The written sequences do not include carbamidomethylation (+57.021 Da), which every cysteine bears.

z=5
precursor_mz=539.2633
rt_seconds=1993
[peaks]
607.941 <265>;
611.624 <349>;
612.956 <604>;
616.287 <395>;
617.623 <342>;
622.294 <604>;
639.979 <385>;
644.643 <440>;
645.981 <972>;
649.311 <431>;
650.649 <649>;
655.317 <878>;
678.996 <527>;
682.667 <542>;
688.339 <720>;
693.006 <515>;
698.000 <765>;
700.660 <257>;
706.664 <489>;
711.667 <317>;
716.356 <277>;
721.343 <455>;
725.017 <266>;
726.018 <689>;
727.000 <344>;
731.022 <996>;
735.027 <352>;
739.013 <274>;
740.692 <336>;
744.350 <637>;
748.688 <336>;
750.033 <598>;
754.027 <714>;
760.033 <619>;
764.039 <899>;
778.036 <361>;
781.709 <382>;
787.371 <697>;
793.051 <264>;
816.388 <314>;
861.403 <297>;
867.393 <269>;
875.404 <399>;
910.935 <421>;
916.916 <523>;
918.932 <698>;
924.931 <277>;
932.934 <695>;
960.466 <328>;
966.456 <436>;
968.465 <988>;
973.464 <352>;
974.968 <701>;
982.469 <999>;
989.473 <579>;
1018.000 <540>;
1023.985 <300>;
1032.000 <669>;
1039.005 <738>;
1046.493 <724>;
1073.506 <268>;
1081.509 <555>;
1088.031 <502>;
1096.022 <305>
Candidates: not identified
Neutral mass: 2691.280 Da

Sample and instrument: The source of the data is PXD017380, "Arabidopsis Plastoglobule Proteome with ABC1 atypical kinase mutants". Sample species: Arabidopsis thaliana. Sample details: strain: Col-0; time: 2.5 weeks growth; medium: soil, 16 hour photoperiod. For digestion, trypsin was used. Mass spectrometer: Q Exactive.